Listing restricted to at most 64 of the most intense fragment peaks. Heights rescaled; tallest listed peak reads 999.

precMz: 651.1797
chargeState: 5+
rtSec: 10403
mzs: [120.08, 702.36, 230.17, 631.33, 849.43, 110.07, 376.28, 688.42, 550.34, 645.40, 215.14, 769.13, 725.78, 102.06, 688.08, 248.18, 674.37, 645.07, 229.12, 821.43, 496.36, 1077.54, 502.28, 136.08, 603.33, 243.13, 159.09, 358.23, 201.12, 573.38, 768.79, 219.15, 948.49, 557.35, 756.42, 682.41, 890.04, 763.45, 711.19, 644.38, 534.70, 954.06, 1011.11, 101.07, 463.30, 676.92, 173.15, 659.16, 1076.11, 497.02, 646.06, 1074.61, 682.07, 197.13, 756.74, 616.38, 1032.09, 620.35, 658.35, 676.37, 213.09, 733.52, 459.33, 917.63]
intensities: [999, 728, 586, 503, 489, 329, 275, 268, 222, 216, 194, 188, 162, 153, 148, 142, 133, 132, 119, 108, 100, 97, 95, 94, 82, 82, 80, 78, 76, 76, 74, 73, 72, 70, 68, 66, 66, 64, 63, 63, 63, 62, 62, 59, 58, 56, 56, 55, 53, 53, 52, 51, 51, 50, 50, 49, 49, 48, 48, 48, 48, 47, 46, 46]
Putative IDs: {"[TMT6plex]-QSGEAFVELESEDDVK[TMT6plex]LALK[TMT6plex]K[TMT6plex]": "99%"}
Chemical formula: C134[13C]16H247N29[15N]4O45
Precursor mass error: +4.6 ppm
Share of listed intensity explained: 69%
Backbone bonds with an ion: 12 of 20
Organism: Mus musculus
Neutral mass: 3250.862 Da
Order taken from the database: S2-G3, S11-D13, V15-K20
Peak labels: 376.28 y1 | 496.36 y7+++ | 534.70 y8+++ | 645.07 y11+++ | 688.08 y12+++ | 725.78 y13+++ | 768.79 y14+++ | 358.23 b1 | 502.28 b3 | 631.33 b4 | 702.36 b5 | 849.43 b6 | 1077.54 b8 | 603.33 a4 | 674.37 a5 | 201.12 int(VE-CO) | 215.14 int(EL-CO) | 229.12 int(VE) | 243.13 int(EL) | 101.07 immonium Q | 102.06 immonium E | 120.08 immonium F | 230.17 intact tag | 645.40 y11+++ 13C | 688.42 y12+++ 13C | 769.13 y14+++ 13C

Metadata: Species of origin: Mus musculus. Sample details: strain: C3H/10T1/2; material: cell lysate; extract: 4xS1m aptamer RNA pulldown, RNase A eluate. The digestion used trypsin. Measured on LTQ Orbitrap Elite (HCD).